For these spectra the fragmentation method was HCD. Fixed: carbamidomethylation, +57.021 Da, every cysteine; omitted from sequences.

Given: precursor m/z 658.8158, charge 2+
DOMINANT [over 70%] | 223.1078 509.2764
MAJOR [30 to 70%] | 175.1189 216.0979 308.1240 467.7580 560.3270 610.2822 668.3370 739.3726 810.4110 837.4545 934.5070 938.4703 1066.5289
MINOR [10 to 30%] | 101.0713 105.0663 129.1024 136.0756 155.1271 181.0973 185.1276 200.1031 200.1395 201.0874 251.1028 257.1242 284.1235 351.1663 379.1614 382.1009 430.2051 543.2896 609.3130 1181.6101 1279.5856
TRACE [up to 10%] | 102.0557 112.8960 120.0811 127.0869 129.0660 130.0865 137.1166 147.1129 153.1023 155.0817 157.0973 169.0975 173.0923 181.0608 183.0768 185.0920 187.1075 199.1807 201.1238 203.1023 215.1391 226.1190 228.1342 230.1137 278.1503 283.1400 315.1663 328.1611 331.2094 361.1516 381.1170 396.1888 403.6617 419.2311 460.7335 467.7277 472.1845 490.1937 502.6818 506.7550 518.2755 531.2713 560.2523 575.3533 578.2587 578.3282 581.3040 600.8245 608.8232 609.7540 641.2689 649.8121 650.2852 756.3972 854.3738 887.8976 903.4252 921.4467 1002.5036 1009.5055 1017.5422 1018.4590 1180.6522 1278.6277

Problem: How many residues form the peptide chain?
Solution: Number of residues: 13.

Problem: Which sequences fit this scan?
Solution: SYGAQAASSYGVR [high]

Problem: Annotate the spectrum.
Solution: a2 at 223.1078; y8 at 810.4110; y7 at 739.3726; b3 at 308.1240; y11 at 1066.5289; y9 at 938.4703; y6 at 668.3370; y1 at 175.1189; b2 at 251.1028; immonium Q at 101.0713; immonium Y at 136.0756; internal-GAQ at 257.1242; b4 at 379.1614; a4 at 351.1663; b5-NH3 at 490.1937; y5 at 581.3040; p-H2O 2+ at 649.8121; y3 at 331.2094; b6 at 578.2587; y9-NH3 at 921.4467; y10 at 1009.5055; y9-H2O 2+ at 460.7335; b6-H2O at 560.2523; b4-H2O at 361.1516; internal-GAQA at 328.1611; internal-AAS at 230.1137

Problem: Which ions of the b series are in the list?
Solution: b2, b3, b4 and b6.